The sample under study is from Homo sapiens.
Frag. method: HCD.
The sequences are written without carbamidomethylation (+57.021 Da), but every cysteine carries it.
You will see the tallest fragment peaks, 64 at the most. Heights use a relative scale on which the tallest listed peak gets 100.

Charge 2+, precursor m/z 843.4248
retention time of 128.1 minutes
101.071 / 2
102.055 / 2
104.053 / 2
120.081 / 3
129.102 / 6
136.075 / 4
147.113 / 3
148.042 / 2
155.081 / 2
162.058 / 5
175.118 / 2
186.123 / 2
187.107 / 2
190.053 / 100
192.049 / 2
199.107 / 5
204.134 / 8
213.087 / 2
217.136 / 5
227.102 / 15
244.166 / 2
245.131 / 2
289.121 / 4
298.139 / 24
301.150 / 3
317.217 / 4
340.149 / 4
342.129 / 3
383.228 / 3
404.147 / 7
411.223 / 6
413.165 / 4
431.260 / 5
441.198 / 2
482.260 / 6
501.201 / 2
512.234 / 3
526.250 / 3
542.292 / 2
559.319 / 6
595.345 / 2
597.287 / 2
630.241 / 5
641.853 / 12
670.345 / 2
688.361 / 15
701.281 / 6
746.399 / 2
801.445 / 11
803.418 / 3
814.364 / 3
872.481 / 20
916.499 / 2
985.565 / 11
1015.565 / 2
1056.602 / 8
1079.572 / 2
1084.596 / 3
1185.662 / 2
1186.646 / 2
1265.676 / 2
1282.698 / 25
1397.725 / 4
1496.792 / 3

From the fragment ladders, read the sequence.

The precursor is at m/z 843.4248, its charge is 2+, and its neutral mass is 1684.835 Da.

y ladder as read from the C-terminus, with water plus a proton (19.018) as the base:
y1 147.113: +128.095 = K
y2 204.134: +57.021 = G
y3 317.217: +113.083 = L/I
y4 431.260: +114.043 = N
y5 559.319: +128.059 = Q
y6 688.361: +129.042 = E
y7 801.445: +113.084 = L/I
y8 872.481: +71.036 = A
y9 985.565: +113.084 = L/I
y10 1056.602: +71.037 = A
y12 1282.698: +226.096 = a gap (could be E + P, in either order)
y13 1397.725: +115.027 = D
y14 1496.792: +99.067 = V
Remaining mass between the last y ion and MH+: 189.05 = M(+15.99) with the terminal +42.01

b ions: N-terminus first, starting mass one proton (1.007):
b1 190.053: +189.046 = M(+15.99) with the terminal +42.01
b2 289.121: +99.068 = V
b3 404.147: +115.026 = D
b4 501.201: +97.054 = P
b5 630.241: +129.040 = E
b6 701.281: +71.040 = A
b7 814.364: +113.083 = L/I

The matched peptide is (+42.01)-M(+15.99)VDPEALAIEQNLGK, calculated mass 1684.834 Da. Caveat: nothing in these steps tells L from I.

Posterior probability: 99%
Peak annotations:
101.071  Imm-Q
102.055  Imm-E
104.053  Imm-M
129.102  y1-H2O
147.113  y1
162.058  a1
186.123  y2-H2O
187.107  y2-NH3
190.053  b1
199.107  int PE-CO
204.134  y2
213.087  int DP
227.102  int PE
289.121  b2
298.139  int PEA
317.217  y3
340.149  b3-CH4SO
342.129  int DPE
404.147  b3
411.223  int PEAL
413.165  int DPEA
431.260  y4
441.198  int VDPE
482.260  int PEALA
501.201  b4
542.292  y5-NH3
559.319  y5
595.345  int PEALAI
630.241  b5
641.853  y12++
670.345  y6-H2O
688.361  y6
701.281  b6
801.445  y7
814.364  b7
872.481  y8
985.565  y9
1056.602  y10
1265.676  y12-NH3
1282.698  y12
1397.725  y13
1496.792  y14